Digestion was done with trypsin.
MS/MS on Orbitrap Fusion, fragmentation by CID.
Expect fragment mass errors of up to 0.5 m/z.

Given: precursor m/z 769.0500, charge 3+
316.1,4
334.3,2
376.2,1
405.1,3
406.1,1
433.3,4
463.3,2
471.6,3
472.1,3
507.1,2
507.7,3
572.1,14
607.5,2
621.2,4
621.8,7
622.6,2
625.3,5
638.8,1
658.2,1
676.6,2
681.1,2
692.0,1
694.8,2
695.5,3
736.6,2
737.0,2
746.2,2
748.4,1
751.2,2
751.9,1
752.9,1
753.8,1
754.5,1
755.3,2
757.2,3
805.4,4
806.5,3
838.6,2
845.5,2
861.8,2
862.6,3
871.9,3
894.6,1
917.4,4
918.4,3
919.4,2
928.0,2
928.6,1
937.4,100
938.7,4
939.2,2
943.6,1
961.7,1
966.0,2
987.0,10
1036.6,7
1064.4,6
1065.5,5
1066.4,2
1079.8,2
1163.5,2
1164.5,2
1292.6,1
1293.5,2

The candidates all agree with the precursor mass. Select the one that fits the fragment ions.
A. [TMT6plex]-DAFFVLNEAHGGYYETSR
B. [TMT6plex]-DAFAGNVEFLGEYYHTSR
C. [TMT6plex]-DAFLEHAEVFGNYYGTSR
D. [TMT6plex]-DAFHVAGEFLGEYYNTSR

Candidate C.

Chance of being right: 99%
Peak identities: 572.1 b8²⁺, 746.2 y6, 805.4 b5, 806.5 b5+i, 871.9 y15²⁺, 917.4 y8, 937.4 y16-NH3²⁺, 1064.4 y9, 1163.5 y10